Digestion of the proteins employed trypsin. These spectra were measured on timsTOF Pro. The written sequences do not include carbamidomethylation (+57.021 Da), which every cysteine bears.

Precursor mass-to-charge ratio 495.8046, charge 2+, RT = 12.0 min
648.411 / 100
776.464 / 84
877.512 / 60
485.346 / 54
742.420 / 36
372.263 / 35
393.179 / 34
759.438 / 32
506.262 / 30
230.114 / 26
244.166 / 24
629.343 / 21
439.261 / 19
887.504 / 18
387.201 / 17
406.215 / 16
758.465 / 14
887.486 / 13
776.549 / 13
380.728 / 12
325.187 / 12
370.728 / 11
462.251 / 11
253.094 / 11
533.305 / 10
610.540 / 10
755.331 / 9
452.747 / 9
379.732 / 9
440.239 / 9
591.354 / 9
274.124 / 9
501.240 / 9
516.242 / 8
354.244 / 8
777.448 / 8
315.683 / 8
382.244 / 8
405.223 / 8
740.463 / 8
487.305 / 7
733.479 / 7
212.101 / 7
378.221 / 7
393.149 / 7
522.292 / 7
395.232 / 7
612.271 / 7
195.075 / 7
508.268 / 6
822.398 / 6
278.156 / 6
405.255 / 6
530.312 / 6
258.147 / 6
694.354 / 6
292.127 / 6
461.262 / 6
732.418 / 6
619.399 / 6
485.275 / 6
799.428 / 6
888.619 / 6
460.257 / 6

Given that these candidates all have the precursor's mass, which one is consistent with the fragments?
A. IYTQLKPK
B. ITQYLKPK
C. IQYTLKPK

B (ITQYLKPK). The matched b and y ions number 6 for A, 8 for B and 6 for C.

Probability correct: 99%
Peak identities:
internal-TQ: 230.114
y2: 244.166
internal-QY: 292.127
b3-H2O: 325.187
y3: 372.263
internal-TQY: 393.179
y7++: 439.261
y4: 485.346
b4: 506.262
y5: 648.411
y6-NH3: 759.438
y6: 776.464
y7: 877.512